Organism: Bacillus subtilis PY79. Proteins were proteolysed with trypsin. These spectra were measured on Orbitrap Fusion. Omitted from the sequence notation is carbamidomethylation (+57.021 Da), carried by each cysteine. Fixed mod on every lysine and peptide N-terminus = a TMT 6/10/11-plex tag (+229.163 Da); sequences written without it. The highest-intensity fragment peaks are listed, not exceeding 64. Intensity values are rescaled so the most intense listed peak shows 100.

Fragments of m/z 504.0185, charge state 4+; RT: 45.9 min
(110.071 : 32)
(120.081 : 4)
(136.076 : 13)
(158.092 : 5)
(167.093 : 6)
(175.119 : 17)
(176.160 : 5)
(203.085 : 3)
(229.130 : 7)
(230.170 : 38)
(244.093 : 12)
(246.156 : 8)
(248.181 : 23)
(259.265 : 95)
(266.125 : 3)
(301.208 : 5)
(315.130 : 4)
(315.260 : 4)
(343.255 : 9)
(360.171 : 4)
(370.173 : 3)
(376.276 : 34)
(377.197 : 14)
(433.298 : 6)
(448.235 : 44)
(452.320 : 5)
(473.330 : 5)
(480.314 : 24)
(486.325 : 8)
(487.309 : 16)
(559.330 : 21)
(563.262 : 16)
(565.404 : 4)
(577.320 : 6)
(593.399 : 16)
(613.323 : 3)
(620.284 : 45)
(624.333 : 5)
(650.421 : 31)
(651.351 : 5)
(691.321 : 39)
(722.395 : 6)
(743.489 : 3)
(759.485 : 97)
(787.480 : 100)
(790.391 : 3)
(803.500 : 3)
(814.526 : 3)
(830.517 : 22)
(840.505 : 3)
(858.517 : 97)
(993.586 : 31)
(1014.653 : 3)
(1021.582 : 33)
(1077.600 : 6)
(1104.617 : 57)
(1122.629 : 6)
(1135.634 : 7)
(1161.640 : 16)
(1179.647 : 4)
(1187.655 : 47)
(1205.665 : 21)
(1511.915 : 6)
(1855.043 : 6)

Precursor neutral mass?
Taking the proton mass 1.00728 off the m/z and then multiplying by 4 gives 2012.045 Da.

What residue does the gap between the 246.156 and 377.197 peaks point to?
Taking the difference yields 131.041, in agreement with methionine (M), residue mass 131.040.

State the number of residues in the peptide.
Its length is 17 residues.

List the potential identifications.
LHIGHAYTTVAGDAMAR
Confidence: 99%
Next best: none in contention

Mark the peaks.
110.071: imm(H) | 136.076: imm(Y) | 158.092: y1-17 | 175.119: y1 | 203.085: internal AM | 229.130: y2-17 | 230.170: whole tag | 244.093: internal AGD | 246.156: y2 | 266.125: internal GHA | 315.130: internal AGDA | 315.260: a1 | 343.255: b1 | 360.171: y3-17 | 377.197: y3 | 448.235: y4 | 452.320: a2 | 480.314: b2 | 563.262: y5 | 565.404: a3 | 593.399: b3 | 620.284: y6 | 650.421: b4 | 691.321: y7 | 759.485: a5 | 787.480: b5 | 790.391: y8 | 830.517: a6 | 840.505: b6-18 | 858.517: b6 | 993.586: a7 | 1021.582: b7 | 1104.617: b8-18 | 1122.629: b8 | 1205.665: b9-18

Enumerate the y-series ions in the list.
y1, y2, y3, y4, y5, y6, y7 and y8.

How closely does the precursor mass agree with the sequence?
Against the calculated m/z of 504.0189, the error is -0.8 ppm.

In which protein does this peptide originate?
Methionine--tRNA ligase (metG, P37465), residues 21 to 37.

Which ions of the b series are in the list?
b1, b2, b3, b4, b5, b6, b7 and b8.